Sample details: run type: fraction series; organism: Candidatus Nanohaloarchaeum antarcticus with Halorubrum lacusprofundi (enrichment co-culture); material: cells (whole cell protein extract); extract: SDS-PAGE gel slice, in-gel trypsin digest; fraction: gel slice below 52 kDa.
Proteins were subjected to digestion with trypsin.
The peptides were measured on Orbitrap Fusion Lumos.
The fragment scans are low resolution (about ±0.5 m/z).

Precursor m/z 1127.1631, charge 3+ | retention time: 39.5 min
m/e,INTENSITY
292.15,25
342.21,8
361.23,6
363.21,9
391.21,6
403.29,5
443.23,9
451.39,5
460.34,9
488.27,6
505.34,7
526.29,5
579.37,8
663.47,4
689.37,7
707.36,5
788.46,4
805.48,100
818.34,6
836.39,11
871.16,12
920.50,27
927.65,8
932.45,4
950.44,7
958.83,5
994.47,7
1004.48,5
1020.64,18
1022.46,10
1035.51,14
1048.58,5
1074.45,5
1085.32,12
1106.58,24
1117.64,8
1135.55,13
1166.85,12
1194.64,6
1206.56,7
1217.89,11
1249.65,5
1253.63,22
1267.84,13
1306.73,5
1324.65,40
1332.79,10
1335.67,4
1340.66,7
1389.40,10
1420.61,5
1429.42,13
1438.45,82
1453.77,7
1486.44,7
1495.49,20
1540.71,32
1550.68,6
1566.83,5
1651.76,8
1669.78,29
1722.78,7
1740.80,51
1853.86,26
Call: AGYVNPDETTYEWLAETDAFADDPEKFER (confidence 99%)
PTMs: none
Molecular formula: C151H211N35O54
Theoretical neutral mass: 3378.4841 Da
Precursor mass error: -4.9 ppm
Intensity explained: 77%
Neutral mass: 3378.467 Da
Fragment ions: {"292.15": "b3+", "363.21": "a4+", "391.21": "b4+", "403.29": "y6++", "451.39": "y3+", "488.27": "b5-NH3+", "505.34": "b5+", "579.37": "y4+", "689.37": "a7+", "788.46": "y6-NH3+", "805.48": "y6+", "871.16": "y15++", "920.50": "y7+", "927.65": "y16++", "1020.64": "y17++", "1035.51": "y8+", "1048.58": "b10+", "1085.32": "y18++", "1106.58": "y9+", "1166.85": "y19++", "1253.63": "y10+", "1267.84": "y21++", "1306.73": "y11-H2O+", "1324.65": "y11+", "1340.66": "b12+", "1389.40": "y23++", "1429.42": "y24-H2O++", "1438.45": "y24++", "1495.49": "y25++", "1540.71": "y13+", "1651.76": "y14-H2O+", "1669.78": "y14+", "1722.78": "y15-H2O+", "1740.80": "y15+", "1853.86": "y16+"}